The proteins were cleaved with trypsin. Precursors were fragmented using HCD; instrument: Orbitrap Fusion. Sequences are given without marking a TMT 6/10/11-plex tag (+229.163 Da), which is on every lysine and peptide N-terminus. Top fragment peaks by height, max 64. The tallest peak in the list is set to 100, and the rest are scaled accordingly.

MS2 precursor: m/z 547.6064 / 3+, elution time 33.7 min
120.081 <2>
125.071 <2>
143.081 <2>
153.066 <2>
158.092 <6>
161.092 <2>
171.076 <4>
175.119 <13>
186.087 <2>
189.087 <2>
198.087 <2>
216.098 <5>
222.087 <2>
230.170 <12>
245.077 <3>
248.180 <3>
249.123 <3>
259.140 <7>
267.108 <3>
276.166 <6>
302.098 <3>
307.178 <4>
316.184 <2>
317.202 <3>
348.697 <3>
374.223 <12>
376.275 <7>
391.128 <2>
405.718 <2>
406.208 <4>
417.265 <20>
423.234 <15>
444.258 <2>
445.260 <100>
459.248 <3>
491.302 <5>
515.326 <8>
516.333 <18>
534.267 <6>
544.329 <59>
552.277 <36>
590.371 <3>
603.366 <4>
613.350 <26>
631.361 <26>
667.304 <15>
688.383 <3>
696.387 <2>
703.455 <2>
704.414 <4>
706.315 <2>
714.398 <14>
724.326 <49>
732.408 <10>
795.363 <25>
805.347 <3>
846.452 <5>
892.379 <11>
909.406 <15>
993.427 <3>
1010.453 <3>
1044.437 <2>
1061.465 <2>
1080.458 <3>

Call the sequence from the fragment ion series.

Taking the precursor at m/z 547.6064 with its charge of 3+, we get a neutral mass of 1639.797 Da.

y fragments, read from the C-terminus, starting with one water and one proton (19.018):
y1 175.119: +156.101 = R
y2 276.166: +101.047 = T
y3 423.234: +147.068 = F
y4 552.277: +129.043 = E
y5 667.304: +115.027 = D
y6 724.326: +57.022 = G
y7 795.363: +71.037 = A
y8 909.406: +114.043 = N
y9 1010.453: +101.047 = T
Difference between MH+ and the last y ion: 630.35 = an unassigned stretch

Beginning at a proton (1.007), read the b ions from the N-terminus:
b1 317.202: +316.195 = S with the terminal +229.16
b2 374.223: +57.021 = G
b3 445.260: +71.037 = A
b4 544.329: +99.069 = V
b5 631.361: +87.032 = S
b6 732.408: +101.047 = T
b7 846.452: +114.044 = N

The peptide assignment is SGAVSTNAGDEFTR, for which the calculated mass is 1639.800 Da.

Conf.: 99%
Assigned peaks:
Imm-F 120.081
y1-NH3+ 158.092
internal ST-CO 161.092
internal ST-H2O 171.076
y1+ 175.119
internal NA 186.087
internal ST 189.087
internal TN-H2O 198.087
internal TN 216.098
cleaved tag 230.170
internal DE 245.077
internal FT 249.123
y2-NH3+ 259.140
y2+ 276.166
internal GDE 302.098
b1+ 317.202
b2+ 374.223
y3-NH3+ 406.208
a3+ 417.265
y3+ 423.234
b3+ 445.260
a4+ 516.333
y4-H2O+ 534.267
b4+ 544.329
y4+ 552.277
a5+ 603.366
b5-H2O+ 613.350
b5+ 631.361
y5+ 667.304
a6+ 704.414
y6-H2O+ 706.315
b6-H2O+ 714.398
y6+ 724.326
b6+ 732.408
y7+ 795.363
b7+ 846.452
y8-NH3+ 892.379
y8+ 909.406
y9-NH3+ 993.427
y9+ 1010.453
y10-NH3+ 1080.458